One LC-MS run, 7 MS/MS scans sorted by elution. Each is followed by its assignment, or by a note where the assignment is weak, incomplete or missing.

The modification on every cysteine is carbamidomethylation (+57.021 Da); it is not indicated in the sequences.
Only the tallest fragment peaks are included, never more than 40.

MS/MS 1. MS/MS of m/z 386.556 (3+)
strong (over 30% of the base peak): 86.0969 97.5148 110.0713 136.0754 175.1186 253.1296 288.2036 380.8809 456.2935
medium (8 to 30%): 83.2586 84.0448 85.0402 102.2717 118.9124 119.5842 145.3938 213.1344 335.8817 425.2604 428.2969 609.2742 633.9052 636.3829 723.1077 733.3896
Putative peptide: SRLVYNHLR [55%] / another sequence or form [45%]
Observed mass: 1156.646 Da
Peak identities: y1 = 175.1186, y2 = 288.2036, y3 = 425.2604, y3++ = 213.1344, b4 = 456.2935, b6 = 733.3896, a4 = 428.2969, precursor-NH3+++ = 380.8809, immonium L/I = 86.0969, immonium H = 110.0713, immonium Y = 136.0754

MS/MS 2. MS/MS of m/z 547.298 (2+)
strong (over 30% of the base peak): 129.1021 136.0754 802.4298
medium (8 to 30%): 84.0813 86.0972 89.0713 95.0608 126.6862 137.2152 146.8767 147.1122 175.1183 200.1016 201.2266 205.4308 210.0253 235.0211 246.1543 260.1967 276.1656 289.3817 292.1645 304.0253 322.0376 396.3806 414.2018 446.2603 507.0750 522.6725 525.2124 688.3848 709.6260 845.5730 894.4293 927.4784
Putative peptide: YKNELGEIK [90%]
Theoretical neutral mass: 1092.5815 Da; Bonds covered: 5 of 8; Observed mass: 1092.581 Da; Stretches of unproven order: Y1-K2, E4-L5, G6-E7
Peak identities: y1 = 147.1122, y2 = 260.1967, y4 = 446.2603, y6 = 688.3848, y7 = 802.4298, b2 = 292.1645, y1-H2O = 129.1021, immonium K-NH3 = 84.0813, immonium L/I = 86.0972, immonium Y = 136.0754

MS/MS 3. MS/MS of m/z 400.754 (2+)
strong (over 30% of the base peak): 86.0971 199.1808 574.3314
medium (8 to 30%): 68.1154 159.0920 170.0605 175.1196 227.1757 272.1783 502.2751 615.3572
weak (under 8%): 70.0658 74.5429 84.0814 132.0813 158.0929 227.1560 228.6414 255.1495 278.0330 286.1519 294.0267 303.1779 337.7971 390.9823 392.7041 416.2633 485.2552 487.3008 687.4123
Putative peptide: LLSAIGAR [95%]
Theoretical neutral mass: 799.4916 Da; Bonds covered: 6 of 7; Observed mass: 799.493 Da; Stretches of unproven order: G6-A7
Peak identities: y1 = 175.1196, y3 = 303.1779, y4 = 416.2633, y5 = 487.3008, y6 = 574.3314, y7 = 687.4123, b2 = 227.1757, y1-NH3 = 158.0929, y3-NH3 = 286.1519, a2 = 199.1808, immonium L/I = 86.0971

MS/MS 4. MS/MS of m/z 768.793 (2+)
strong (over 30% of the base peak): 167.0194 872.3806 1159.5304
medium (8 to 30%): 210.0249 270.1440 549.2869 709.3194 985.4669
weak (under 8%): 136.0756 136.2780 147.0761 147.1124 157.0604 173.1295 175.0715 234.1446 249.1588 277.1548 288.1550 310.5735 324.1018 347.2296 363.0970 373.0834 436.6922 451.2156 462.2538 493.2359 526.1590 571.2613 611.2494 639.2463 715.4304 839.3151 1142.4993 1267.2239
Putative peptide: not identified
Observed mass: 1535.571 Da

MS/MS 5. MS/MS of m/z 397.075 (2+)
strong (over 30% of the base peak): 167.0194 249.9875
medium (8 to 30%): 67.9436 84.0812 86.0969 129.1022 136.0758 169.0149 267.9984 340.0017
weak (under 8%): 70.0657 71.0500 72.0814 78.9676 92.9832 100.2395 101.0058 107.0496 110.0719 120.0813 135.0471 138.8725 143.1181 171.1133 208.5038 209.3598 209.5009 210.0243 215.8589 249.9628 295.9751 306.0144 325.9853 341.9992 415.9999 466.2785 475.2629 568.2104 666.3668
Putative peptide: no reliable match
Observed mass: 792.135 Da

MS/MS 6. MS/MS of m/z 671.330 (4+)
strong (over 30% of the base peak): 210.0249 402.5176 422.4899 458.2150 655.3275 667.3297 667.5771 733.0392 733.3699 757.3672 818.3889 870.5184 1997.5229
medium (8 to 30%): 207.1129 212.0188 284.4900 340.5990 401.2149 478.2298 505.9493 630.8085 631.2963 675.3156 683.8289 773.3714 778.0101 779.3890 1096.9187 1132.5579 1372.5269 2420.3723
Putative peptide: YANHPNRQSGIQFLTHYNTHQR [90%]
Theoretical neutral mass: 2681.2960 Da; Bonds covered: 7 of 21; Observed mass: 2681.291 Da; Stretches of unproven order: Y1-H4, P5-G10, I11-Q12, L14-T15, N18-R22
Peak identities: y5 = 655.3275, y6 = 818.3889, y7++ = 478.2298, y12++ = 779.3890, y18+++ = 733.0392, b12++ = 683.8289, b13++ = 757.3672, b12-NH3++ = 675.3156, a2 = 207.1129, y18+++ isotope = 733.3699

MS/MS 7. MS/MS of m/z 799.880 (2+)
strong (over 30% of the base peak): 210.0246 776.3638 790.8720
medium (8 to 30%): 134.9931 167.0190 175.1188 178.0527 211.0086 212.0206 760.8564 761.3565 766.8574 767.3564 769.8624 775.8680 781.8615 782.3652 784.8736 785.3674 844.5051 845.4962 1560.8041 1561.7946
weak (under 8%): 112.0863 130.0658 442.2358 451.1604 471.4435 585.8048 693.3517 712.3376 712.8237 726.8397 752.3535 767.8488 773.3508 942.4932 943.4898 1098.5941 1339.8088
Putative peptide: no reliable match
Observed mass: 1597.745 Da

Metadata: Species in the dataset: Leishmania tarentolae and Trypanosoma cruzi cruzi. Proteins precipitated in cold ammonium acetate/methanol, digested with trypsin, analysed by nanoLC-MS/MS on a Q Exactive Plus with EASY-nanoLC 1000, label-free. The proteins were cleaved with trypsin.